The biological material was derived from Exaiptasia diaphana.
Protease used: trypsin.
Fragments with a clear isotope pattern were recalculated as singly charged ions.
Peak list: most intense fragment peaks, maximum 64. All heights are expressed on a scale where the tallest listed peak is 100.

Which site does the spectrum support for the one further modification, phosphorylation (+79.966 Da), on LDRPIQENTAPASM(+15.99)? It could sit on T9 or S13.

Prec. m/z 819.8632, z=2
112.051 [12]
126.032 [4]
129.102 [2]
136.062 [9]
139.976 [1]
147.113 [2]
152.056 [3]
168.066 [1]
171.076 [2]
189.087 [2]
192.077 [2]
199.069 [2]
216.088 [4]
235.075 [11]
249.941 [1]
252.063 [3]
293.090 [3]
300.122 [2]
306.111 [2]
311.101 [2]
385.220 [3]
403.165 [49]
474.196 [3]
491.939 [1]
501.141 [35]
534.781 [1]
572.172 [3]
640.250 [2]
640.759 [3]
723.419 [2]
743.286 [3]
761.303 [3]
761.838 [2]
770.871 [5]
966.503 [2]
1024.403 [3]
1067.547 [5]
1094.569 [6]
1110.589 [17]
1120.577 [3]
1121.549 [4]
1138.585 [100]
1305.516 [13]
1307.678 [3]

S13 accounts for y4 at 501.141, b9 at 1067.547 and b10 at 1138.585, which T9 cannot do. LDRPIQENTAPAS(+79.97)M(+15.99), modified at S13.

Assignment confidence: very high, 99%
Annotation:
y2-H3PO4 235.075
y3-H3PO4 306.111
b3 385.220
y4-H3PO4 403.165
y4 501.141
y5 572.172
b6 723.419
precursor-H3PO4(2+) 770.871
b8 966.503
b9 1067.547
a10 1110.589
b10-H2O 1120.577
b10-NH3 1121.549
b10 1138.585